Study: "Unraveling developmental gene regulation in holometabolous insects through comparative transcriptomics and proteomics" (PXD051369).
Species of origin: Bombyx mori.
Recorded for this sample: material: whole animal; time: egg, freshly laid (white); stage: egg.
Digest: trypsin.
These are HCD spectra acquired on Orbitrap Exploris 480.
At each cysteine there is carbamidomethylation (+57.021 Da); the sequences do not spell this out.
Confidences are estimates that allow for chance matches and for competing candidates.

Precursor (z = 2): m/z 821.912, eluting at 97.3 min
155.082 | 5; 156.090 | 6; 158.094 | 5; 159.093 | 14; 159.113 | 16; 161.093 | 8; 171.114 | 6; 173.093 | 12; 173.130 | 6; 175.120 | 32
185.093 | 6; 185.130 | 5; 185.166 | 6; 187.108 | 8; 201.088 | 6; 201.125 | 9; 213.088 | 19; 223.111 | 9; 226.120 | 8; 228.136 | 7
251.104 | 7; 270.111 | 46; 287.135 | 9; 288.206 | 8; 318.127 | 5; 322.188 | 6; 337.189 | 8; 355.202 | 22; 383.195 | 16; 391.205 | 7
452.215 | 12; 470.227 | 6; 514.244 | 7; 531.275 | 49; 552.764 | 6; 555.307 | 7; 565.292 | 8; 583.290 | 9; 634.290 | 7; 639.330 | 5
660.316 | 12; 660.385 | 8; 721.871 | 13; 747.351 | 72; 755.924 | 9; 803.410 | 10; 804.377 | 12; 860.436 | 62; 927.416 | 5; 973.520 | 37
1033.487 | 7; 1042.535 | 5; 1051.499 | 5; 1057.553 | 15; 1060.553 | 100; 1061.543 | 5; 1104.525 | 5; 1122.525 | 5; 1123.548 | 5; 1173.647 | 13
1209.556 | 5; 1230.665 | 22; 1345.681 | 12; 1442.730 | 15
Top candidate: EAPDGLSLLSEPVCR 0.99
Cleavages seen: 11 of 14 | Neutral mass: 1641.809 Da | Residues whose order the peaks leave open: E1-A2, P12-C14
Fragment ions:
y1-NH3	158.094
GL internal	171.114
a2	173.093
LS-CO internal	173.130
y1	175.120
PD-CO internal	185.093
b2	201.088
LS internal	201.125
PD internal	213.088
PDG internal	270.111
y2-NH3	318.127
PDGL internal	383.195
PDGLS internal	470.227
y4-NH3	514.244
y4	531.275
y5	660.316
y13++	721.871
y6	747.351
y7	860.436
y8	973.520
y9-H2O	1042.535
y9	1060.553
y10	1173.647
y11	1230.665
y12	1345.681
y13	1442.730